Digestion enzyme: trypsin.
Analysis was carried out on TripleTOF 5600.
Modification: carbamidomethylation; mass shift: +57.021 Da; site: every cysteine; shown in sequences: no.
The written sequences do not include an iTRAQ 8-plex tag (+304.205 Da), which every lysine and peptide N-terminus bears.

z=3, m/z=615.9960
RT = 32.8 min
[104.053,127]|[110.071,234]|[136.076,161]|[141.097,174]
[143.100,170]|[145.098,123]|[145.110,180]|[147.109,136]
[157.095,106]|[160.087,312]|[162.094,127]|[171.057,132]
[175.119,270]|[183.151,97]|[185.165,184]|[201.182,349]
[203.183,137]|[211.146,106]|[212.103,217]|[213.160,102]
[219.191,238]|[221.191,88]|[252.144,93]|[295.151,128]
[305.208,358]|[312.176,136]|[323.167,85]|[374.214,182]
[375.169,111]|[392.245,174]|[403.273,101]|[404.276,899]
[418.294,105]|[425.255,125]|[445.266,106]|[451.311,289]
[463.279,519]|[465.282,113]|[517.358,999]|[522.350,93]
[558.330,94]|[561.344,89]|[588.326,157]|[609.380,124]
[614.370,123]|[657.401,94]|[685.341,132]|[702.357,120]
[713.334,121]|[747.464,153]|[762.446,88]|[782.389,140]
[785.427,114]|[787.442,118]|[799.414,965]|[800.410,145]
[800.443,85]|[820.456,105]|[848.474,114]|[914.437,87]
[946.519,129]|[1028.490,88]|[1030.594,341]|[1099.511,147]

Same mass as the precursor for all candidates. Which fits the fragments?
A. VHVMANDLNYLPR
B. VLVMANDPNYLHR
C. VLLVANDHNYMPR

Candidate B. b and y ion matches: 2 for A, 12 for B and 3 for C.

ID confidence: confident, 99%
Fragment assignments: immonium M = 104.053, immonium H = 110.071, immonium Y = 136.076, y1 = 175.119, y2-NH3 = 295.151, tag ion = 305.208, y2 = 312.176, b1 = 404.276, y3 = 425.255, b2 = 517.358, y4 = 588.326, y5-NH3 = 685.341, y5 = 702.357, y12-NH3(2+) = 713.334, b4 = 747.464, y6-NH3 = 782.389, y6 = 799.414, y7 = 914.437, y8 = 1028.490, y9 = 1099.511